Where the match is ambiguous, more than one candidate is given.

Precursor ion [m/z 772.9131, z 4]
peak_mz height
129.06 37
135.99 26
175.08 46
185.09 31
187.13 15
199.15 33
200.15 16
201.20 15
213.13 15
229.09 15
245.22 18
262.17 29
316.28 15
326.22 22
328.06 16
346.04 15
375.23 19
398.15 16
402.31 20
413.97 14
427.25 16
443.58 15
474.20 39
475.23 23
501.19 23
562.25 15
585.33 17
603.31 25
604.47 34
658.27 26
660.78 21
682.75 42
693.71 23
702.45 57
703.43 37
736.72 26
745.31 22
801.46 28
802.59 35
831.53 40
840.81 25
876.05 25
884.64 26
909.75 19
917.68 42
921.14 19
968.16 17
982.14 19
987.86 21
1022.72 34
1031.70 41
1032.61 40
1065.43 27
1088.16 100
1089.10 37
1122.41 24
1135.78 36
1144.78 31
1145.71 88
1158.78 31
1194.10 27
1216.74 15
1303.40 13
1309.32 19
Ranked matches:
- ESFNNASREELIDRLEGTLIVVEVLSR - good
Error: +1.1 ppm
Matched intensity: 31%
Bonds covered: 10 of 26
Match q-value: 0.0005
Organism: Xenopus laevis
Measured neutral mass: 3087.623 Da
Stretches of unproven order: E1-R14, L15-T18
Matched peaks:
m/z 175.08: y(1)+
m/z 262.17: y(2)+
m/z 346.04: b(3)-H2O+
m/z 375.23: y(3)+
m/z 474.20: y(4)+
m/z 585.33: y(5)-H2O+
m/z 603.31: y(5)+
m/z 702.45: y(6)+
m/z 801.46: y(7)+
m/z 831.53: b(14)++
m/z 1031.70: b(18)++
m/z 1088.16: b(19)++
m/z 1135.78: b(20)-H2O++
m/z 1144.78: b(20)++
m/z 1194.10: b(21)++

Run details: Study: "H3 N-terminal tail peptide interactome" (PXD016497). The biological source of the sample is Xenopus laevis. Recorded for this sample: material: egg extract; extract: biotinylated H3.3 N-terminal tail peptide pull-down, streptavidin beads. The enzyme used for digestion was trypsin. Recorded with HCD fragmentation (instrument: Orbitrap Fusion). Low-resolution MS/MS; allow 0.5 m/z on fragment masses.